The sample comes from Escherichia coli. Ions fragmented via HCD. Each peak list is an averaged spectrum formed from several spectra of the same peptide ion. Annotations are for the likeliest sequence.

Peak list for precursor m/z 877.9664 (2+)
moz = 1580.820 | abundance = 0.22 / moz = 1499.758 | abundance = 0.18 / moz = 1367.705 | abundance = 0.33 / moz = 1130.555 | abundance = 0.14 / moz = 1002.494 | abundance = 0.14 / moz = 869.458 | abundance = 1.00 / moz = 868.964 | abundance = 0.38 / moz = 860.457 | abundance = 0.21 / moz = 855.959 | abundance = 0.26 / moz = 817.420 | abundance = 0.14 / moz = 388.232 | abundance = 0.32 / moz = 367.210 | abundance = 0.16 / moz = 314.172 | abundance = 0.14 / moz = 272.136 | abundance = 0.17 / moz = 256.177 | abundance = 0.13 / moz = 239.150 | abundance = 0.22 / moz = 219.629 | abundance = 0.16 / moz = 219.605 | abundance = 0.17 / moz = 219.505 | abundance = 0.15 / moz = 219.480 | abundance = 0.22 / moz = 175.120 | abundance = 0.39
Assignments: y1 (175.120), b2-NH3 (239.150), b2 (256.177), y2-NH3 (272.136), b3-NH3 (367.210), y3 (388.232), y7 (817.420), prec-H2O 2+ (868.964), prec-NH3 2+ (869.458), y9 (1002.494), y10 (1130.555), b12 (1367.705), y13 (1499.758), b14 (1580.820)
Suggested sequence: VRQLQQNATQAEVNR
ID confidence: high, 90%
Modified residues: none | Chemical formula: C71H123N27O25 | Calculated monoisotopic mass: 1753.9183 Da | Explained intensity: 75% | Bonds covered: 6 of 14 | From protein: Uncharacterized protein YpfJ (ypfJ, P64429) | Order not shown by the fragments: V1-R2, Q3-Q5, N7-A8, T9-E12, V13-N14